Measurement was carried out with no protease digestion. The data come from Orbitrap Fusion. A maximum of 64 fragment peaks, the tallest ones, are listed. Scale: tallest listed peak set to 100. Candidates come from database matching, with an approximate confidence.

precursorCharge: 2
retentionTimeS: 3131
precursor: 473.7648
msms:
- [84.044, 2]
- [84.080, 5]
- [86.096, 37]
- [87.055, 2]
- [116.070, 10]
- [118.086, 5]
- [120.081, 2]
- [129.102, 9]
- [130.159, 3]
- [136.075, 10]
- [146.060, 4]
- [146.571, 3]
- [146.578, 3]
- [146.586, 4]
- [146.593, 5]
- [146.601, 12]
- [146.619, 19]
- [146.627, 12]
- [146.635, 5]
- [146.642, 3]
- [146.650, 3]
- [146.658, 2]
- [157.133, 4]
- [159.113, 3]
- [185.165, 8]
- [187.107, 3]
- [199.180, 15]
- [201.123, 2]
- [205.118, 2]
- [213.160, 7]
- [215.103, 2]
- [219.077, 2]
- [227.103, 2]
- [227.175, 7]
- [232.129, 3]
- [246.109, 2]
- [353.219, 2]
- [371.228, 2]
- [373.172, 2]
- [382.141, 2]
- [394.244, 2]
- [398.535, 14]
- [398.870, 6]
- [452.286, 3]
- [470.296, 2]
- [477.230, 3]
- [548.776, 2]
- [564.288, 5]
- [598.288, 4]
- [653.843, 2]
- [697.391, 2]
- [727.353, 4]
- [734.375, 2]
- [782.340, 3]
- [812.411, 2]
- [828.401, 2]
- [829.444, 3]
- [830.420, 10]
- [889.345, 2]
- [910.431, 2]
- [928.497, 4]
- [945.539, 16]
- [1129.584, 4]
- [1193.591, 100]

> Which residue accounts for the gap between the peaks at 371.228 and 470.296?
Peak-to-peak difference 99.068; matches valine (V), residue mass 99.068.

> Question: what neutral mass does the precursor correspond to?
A neutral mass of 945.515 Da follows from (m/z − 1.00728) × 2.

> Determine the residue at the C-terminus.
The residue is valine (V).

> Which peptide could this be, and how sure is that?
{"VLASVSGTNV": "confident, 99%"}

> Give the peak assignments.
118.086 (y1) | 232.129 (y2) | 477.230 (y5) | 734.375 (y8) | 213.160 (b2) | 371.228 (b4) | 470.296 (b5) | 829.444 (b9) | 215.103 (y2-NH3) | 373.172 (y4-NH3) | 830.420 (y9-NH3) | 353.219 (b4-H2O) | 452.286 (b5-H2O) | 697.391 (b8-H2O) | 812.411 (b9-NH3) | 185.165 (a2) | 246.109 (int SGT) | 86.096 (imm L/I) | 87.055 (imm N)